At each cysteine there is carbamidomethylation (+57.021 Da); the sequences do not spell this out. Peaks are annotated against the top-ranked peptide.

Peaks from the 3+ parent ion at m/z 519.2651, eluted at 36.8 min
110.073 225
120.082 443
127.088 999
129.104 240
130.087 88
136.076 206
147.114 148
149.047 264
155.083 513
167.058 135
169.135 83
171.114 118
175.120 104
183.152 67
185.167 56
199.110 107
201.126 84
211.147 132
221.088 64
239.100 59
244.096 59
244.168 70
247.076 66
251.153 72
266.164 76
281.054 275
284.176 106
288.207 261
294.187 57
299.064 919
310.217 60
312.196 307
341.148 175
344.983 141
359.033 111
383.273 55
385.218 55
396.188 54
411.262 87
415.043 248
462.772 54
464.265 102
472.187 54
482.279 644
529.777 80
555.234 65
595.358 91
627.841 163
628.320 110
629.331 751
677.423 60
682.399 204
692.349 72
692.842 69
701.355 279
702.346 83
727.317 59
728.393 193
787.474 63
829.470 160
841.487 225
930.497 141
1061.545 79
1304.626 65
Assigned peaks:
147.114  y1 +K
284.176  y2 +H
385.218  y3 +T
482.279  y4 +P
595.358  y5 +I
682.399  y6 +S
829.470  y7 +F
930.497  y8 +T
1061.545  y9 +M
1304.626  y12 +GGE
701.355  y13^2 +P
155.083  b2 +GP
727.317  b8
129.104  y1-H2O
130.087  y1-NH3
266.164  y2-H2O
464.265  y4-H2O
692.349  y13-H2O^2
692.842  y13-NH3^2
127.088  a2
171.114  int. PT-CO
183.152  int. IP-CO
199.110  int. PT
201.126  int. SI
211.147  int. IP
244.096  int. GGE
294.187  int. IPT-H2O
312.196  int. IPT
341.148  int. PGGE
110.073  H immonium
120.082  F immonium
Putative peptide: GPPGGEMTFSIPTHK [0.99]
Modified residues: none | Chemical formula: C69H106N18O21S | Theoretical neutral mass: 1554.7501 Da | Precursor error: +15.0 ppm | Backbone bonds with an ion: 11 of 14 | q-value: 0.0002 | Specificity: one end was not made by the enzyme

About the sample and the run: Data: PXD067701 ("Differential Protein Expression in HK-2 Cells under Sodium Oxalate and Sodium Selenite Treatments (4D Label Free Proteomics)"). Sampled organism(s): Homo sapiens. Conditions of this sample: strain: HK-2; material: cells. The digest was prepared with trypsin. Recorded with HCD fragmentation (instrument: Q Exactive).